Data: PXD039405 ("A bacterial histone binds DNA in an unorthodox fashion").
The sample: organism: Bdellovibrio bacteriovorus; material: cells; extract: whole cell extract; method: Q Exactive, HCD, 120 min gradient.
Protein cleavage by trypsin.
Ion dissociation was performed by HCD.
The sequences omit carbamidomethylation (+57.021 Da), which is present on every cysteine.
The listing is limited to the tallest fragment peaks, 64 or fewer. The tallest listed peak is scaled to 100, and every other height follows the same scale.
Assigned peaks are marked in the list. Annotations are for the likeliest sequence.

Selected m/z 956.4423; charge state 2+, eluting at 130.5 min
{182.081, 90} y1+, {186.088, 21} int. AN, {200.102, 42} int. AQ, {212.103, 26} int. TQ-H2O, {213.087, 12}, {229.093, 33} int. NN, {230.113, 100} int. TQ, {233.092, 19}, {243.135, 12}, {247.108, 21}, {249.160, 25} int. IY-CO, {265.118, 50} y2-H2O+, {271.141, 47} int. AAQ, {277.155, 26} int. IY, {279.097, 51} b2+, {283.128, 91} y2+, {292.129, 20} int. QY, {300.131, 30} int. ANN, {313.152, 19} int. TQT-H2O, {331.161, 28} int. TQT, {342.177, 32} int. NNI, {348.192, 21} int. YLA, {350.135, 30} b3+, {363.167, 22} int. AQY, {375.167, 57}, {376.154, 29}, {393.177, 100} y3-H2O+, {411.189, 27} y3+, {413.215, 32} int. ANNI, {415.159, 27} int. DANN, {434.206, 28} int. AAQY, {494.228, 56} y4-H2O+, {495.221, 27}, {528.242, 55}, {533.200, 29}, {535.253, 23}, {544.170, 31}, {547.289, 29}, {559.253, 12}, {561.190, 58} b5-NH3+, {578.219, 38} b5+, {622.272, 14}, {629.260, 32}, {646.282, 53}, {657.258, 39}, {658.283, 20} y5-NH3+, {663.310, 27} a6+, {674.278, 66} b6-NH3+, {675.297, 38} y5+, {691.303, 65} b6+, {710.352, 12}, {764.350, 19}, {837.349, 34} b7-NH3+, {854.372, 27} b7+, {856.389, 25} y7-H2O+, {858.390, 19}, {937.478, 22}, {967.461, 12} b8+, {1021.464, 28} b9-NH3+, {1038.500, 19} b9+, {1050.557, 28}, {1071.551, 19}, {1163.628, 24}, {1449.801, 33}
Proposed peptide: YDANNIYLAAQYTQTY
Conf.: 99%
PTMs: none; Molecular formula: C87H122N20O29; Error: +0.7 ppm; Bond coverage: 11 of 15; Protein: Outer membrane porin C (ompC, Q8XE41); Location: 244-259; Organism: Escherichia coli; Termini: one end was not made by the enzyme; Residues the ladder does not order: Y1-D2, A10-Q11, Y12-T13